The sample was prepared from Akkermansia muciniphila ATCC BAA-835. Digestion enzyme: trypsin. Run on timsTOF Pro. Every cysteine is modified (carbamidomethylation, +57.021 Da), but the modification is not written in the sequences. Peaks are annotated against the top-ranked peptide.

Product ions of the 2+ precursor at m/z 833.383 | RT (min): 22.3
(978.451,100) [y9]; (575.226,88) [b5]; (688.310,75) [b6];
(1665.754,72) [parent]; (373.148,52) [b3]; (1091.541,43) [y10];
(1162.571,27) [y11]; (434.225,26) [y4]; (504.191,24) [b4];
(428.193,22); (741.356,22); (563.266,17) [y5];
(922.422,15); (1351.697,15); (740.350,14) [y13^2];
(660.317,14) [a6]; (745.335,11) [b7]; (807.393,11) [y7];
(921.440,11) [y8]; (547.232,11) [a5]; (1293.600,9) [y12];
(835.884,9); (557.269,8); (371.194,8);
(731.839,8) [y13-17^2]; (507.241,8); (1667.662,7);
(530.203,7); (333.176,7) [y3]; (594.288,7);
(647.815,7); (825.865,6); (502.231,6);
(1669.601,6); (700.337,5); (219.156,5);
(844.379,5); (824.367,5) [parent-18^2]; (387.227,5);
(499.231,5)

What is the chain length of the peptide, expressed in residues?
Its length is 15 residues.

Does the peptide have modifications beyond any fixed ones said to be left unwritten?
Nope.

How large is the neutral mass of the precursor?
1664.751 Da, obtained as 2 × (m/z − 1.00728).

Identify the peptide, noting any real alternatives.
1) GEWMALGNMLETGEK: 99%

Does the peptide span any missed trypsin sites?
Zero missed sites.

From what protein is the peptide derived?
Sulfatase-modifying factor enzyme-like domain-containing protein (Amuc_1788, B2UMQ0), residues 408 to 422.

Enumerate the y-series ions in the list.
y3, y4, y5, y7, y8, y9, y10, y11, y12 and y13.